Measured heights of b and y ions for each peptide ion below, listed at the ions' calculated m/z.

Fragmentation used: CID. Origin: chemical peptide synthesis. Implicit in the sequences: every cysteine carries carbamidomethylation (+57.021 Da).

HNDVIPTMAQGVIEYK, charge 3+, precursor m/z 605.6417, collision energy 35
184.072 1 b3++
220.113 1 y3++
252.109 1 b2
290.148 1 b5++
310.176 13 y2
326.189 3 y5++
338.674 1 b6++
367.136 2 b3
389.198 3 b7++
418.729 5 y7++
439.219 20 y3
454.248 20 y8++
454.718 20 b8++
466.204 7 b4
490.237 30 b9++
519.768 15 y9++
552.303 27 y4
554.266 15 b10++
570.292 13 y10++
579.289 100 b5
582.777 27 b11++
618.818 46 y11++
632.311 29 b12++
651.371 9 y5
675.360 15 y12++
676.341 3 b6
688.853 36 b13++
708.393 42 y6
753.375 23 b14++
777.389 14 b7
782.408 4 y14++
834.906 19 b15++
836.451 26 y7
839.429 9 y15++
907.488 13 y8
908.429 16 b8
979.467 2 b9
1038.529 4 y9
1107.525 1 b10
1139.577 1 y10
1164.547 1 b11
1236.629 1 y11
1263.615 1 b12

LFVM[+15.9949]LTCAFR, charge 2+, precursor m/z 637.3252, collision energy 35
261.160 20 b2
322.187 12 y2
360.228 11 b3
384.197 1 y6++
393.224 9 y3
457.715 4 y7++
507.249 100 y8++
507.264 100 b4
553.255 30 y4
580.783 11 y9++
620.348 21 b5
654.303 46 y5
721.395 12 b6
767.387 36 y6
881.426 5 b7
914.422 48 y7
952.463 10 b8
1013.491 38 y8
1099.531 18 b9
1160.559 1 y9

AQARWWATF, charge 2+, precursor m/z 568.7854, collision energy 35
166.086 9 y1
200.103 5 b2
214.124 1 b4++
267.134 42 y2
271.140 2 b3
338.171 9 y3
400.204 2 b6++
427.241 10 b4
433.719 1 y6++
435.722 6 b7++
469.238 3 y7++
486.246 100 b8++
524.250 9 y4
533.267 2 y8++
613.320 11 b5
710.330 4 y5
799.400 33 b6
866.431 4 y6
870.437 72 b7
937.468 13 y7
971.485 22 b8

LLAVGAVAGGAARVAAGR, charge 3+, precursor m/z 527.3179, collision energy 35
175.119 1 y1
227.175 9 b2
232.140 1 y2
237.145 1 y5++
298.213 6 b3
303.178 1 y3
315.196 1 y6++
350.714 1 y7++
374.215 1 y4
386.233 1 y8++
397.281 6 b4
414.744 2 y9++
443.254 7 y10++
454.302 2 b5
473.283 1 y5
478.773 8 y11++
554.335 1 b13++
563.826 7 y13++
592.336 50 y14++
603.870 2 b14++
624.408 2 b7
629.384 1 y6
639.388 1 b15++
641.871 13 y15++
677.389 100 y16++
695.445 3 b8
700.421 1 y7
703.417 1 b17++
733.931 4 y17++
752.466 1 b9
771.458 1 y8
809.488 1 b10
828.480 1 y9
880.525 1 b11
885.501 1 y10
951.562 1 b12
956.538 1 y11
1126.644 1 y13

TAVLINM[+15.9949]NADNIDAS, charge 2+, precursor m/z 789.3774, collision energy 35
272.160 17 b3
292.114 12 y3
385.245 28 b4
405.198 7 y4
498.329 100 b5
519.241 9 y5
612.372 16 b6
634.268 9 y6
705.305 9 y7
759.407 54 b7
819.348 8 y8
873.450 21 b8
944.487 27 b9
966.383 9 y9
1059.514 23 b10
1080.426 82 y10
1173.557 30 b11
1193.510 12 y11
1286.641 76 b12
1306.594 24 y12
1401.668 21 b13

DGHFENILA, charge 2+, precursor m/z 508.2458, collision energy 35
173.056 1 b2
203.139 5 y2
229.095 2 b4++
310.115 1 b3
316.223 1 y3
407.180 8 b7++
422.222 1 y7++
430.266 1 y4
450.732 9 y8++
457.183 1 b4
463.722 100 b8++
559.309 1 y5
586.226 1 b5
700.269 1 b6
706.377 1 y6
813.353 33 b7
843.436 1 y7
900.457 1 y8
926.437 6 b8

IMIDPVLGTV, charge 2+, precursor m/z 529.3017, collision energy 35
219.134 10 y2
245.132 23 b2
276.155 43 y3
358.216 23 b3
389.239 67 y4
473.243 96 b4
488.308 19 y5
570.296 8 b5
585.361 64 y6
669.364 89 b6
700.388 36 y7
782.448 100 b7
813.472 20 y8
839.470 18 b8
940.517 49 b9
944.512 7 y9

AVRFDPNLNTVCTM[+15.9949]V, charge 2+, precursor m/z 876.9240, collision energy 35
265.122 4 y2
327.214 3 b3
366.169 13 y3
400.706 1 b7++
457.248 2 b8++
474.282 4 b4
514.270 2 b9++
526.200 51 y4
589.309 54 b5
614.328 4 b11++
625.268 11 y5
686.362 7 b6
694.343 42 b12++
726.316 21 y6
744.867 9 b13++
791.871 10 y13++
800.405 21 b7
818.385 43 b14++
840.359 36 y7
841.405 28 y14++
913.489 43 b8
953.443 10 y8
1027.532 25 b9
1067.486 2 y9
1128.580 25 b10
1164.539 31 y10
1227.648 100 b11
1279.566 4 y11
1387.679 23 b12
1426.634 5 y12
1488.726 10 b13
1582.735 1 y13
1635.762 1 b14

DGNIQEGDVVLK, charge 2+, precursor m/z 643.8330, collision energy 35
260.197 10 y2
287.099 26 b3
359.265 14 y3
380.216 1 y7++
400.183 28 b4
444.245 1 y8++
458.334 7 y4
500.787 2 y9++
528.241 10 b5
557.809 6 y10++
573.361 4 y5
586.320 3 y11++
630.382 39 y6
657.284 8 b6
714.305 2 b7
759.425 51 y7
829.332 4 b8
887.483 100 y8
928.401 10 b9
1000.567 16 y9
1027.469 14 b10
1114.610 1 y10
1140.553 15 b11

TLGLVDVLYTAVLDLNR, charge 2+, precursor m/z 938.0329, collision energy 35
289.162 5 y2
385.245 6 b4
402.246 17 y3
451.259 2 y8++
484.313 19 b5
517.273 100 y4
532.790 2 y9++
599.340 16 b6
630.357 56 y5
696.380 3 y12++
698.408 24 b7
729.425 72 y6
800.462 65 y7
802.456 4 y14++
811.492 47 b8
830.967 6 y15++
887.509 1 y16++
901.510 62 y8
974.556 18 b9
1064.573 89 y9
1075.603 19 b10
1146.641 22 b11
1177.658 72 y10
1245.709 35 b12
1276.726 15 y11
1358.793 26 b13
1391.753 24 y12
1473.820 7 b14
1490.821 11 y13
1586.904 5 b15
1660.927 9 y15
1700.947 2 b16

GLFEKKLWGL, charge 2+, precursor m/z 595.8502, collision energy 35
171.113 1 b2
189.123 2 y2
288.163 1 b5++
318.181 7 b3
352.211 1 b6++
372.742 2 y6++
375.203 8 y3
408.753 1 b7++
437.263 3 y7++
447.224 5 b4
488.287 18 y4
501.792 22 b8++
510.797 100 y8++
530.303 7 b9++
567.340 9 y9++
575.319 1 b5
616.382 16 y5
703.414 6 b6
744.477 33 y6
816.498 20 b7
873.519 21 y7
1002.577 6 b8
1020.588 13 y8
1059.599 1 b9

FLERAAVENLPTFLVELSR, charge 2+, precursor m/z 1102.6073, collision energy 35
375.235 14 y3
390.202 2 b3
504.278 6 y4
515.769 1 b9++
531.303 1 y9++
546.303 14 b4
572.311 4 b10++
603.346 6 y5
617.341 5 b5
671.362 8 b12++
688.378 11 b6
709.388 1 y12++
716.430 8 y6
744.896 3 b13++
787.446 14 b7
794.441 2 y14++
801.438 6 b14++
850.972 1 b15++
863.499 7 y7
908.010 100 y16++
915.493 3 b16++
916.489 49 b8
964.546 7 y8
972.531 9 y17++
1015.552 2 b18++
1029.073 4 y18++
1030.532 24 b9
1061.599 73 y9
1143.616 39 b10
1174.683 18 y10
1240.668 2 b11
1288.726 63 y11
1341.716 6 b12
1417.769 27 y12
1488.785 6 b13
1516.837 17 y13
1587.874 18 y14
1601.869 8 b14
1658.911 26 y15
1700.937 8 b15
1815.012 1 y16
1829.980 14 b16
1943.064 2 b17
1944.055 4 y17

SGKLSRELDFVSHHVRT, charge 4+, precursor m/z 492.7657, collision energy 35
145.061 1 b2
188.121 1 y3++
210.462 1 b6+++
217.122 4 y5+++
237.140 3 b5++
246.133 1 y6+++
253.477 1 b7+++
256.651 32 y4++
273.156 2 b3
276.167 5 y2
279.156 1 y7+++
291.171 1 b8+++
315.190 4 b6++
325.180 14 y5++
328.179 1 y8+++
329.514 2 b9+++
366.521 2 y9+++
368.696 14 y6++
375.235 24 y3
378.536 2 b10+++
379.711 38 b7++
386.240 8 b4
404.216 2 y10+++
411.559 5 b11+++
418.230 6 y7++
436.253 10 b8++
440.570 5 b12+++
447.230 5 y11+++
473.272 44 b5
486.256 6 b13+++
493.767 1 b9++
499.264 2 y12+++
512.294 37 y4
528.274 24 y13+++
531.943 8 b14+++
549.278 6 y9++
564.965 3 b15+++
565.969 100 y14+++
567.301 32 b10++
605.820 5 y10++
608.667 23 y15+++
616.835 19 b11++
616.999 19 b16+++
627.674 13 y16+++
629.373 7 b6
649.353 7 y5
660.351 12 b12++
670.341 6 y11++
728.881 20 b13++
736.385 9 y6
748.392 1 y12++
758.416 5 b7
791.908 1 y13++
797.410 1 b14++
835.453 1 y7
848.450 1 y14++
871.500 2 b8
912.497 1 y15++
941.008 1 y16++
982.522 1 y8
986.527 1 b9
1097.549 1 y9
1133.595 1 b10
1232.663 1 b11
1319.695 1 b12

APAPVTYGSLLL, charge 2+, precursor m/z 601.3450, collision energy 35
169.097 1 b2
240.134 2 b3
245.186 13 y2
358.270 3 y3
436.255 73 b5
445.302 2 y4
502.324 14 y5
537.303 24 b6
665.387 19 y6
700.366 18 b7
757.388 4 b8
766.435 94 y7
844.420 11 b9
865.503 1 y8
957.504 100 b10
962.556 6 y9
1033.593 1 y10
1070.588 57 b11